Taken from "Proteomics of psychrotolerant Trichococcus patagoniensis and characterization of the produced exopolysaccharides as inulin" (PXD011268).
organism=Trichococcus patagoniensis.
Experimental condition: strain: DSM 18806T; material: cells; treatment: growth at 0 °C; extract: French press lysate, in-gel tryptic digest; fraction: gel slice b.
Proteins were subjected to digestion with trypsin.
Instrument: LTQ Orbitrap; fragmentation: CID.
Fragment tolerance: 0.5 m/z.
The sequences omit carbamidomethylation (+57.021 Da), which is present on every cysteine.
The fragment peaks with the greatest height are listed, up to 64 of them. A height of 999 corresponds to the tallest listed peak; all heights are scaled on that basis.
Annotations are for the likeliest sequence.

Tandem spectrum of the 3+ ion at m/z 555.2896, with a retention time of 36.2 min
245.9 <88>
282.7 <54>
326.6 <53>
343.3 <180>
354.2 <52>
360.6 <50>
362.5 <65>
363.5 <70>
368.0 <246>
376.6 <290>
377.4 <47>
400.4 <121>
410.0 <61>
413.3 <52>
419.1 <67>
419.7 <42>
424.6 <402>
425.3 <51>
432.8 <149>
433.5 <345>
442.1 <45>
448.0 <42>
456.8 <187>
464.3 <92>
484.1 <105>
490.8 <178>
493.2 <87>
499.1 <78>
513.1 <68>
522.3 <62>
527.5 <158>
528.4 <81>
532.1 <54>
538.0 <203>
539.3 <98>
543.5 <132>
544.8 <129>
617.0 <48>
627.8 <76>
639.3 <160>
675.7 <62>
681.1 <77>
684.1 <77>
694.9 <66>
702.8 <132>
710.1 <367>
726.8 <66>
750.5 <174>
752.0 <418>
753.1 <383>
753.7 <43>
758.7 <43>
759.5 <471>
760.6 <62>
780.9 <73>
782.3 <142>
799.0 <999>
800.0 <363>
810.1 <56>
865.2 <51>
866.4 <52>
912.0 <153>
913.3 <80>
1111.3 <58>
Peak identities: 245.9 (y2), 368.0 (b8-NH3++ or b8-H2O++), 376.6 (b8++), 433.5 (b9++), 456.8 (y7++), 490.8 (b10++), 513.1 (y8++), 538.0 (y4-H2O), 684.1 (y5), 710.1 (b13++), 752.0 (b8), 759.5 (b14++), 799.0 (y6), 800.0 (y6 M+1), 865.2 (b9), 912.0 (y7)
Peptide candidates: {"ASHASANLIDQYFVK": "secure, 99%"}
Mods: none
Chemical formula: C75H114N20O23
Matched intensity: 50%
Organism: Trichococcus patagoniensis
Observed mass: 1662.847 Da
Order not fixed by the main ion series: A1-N7, Q11-F13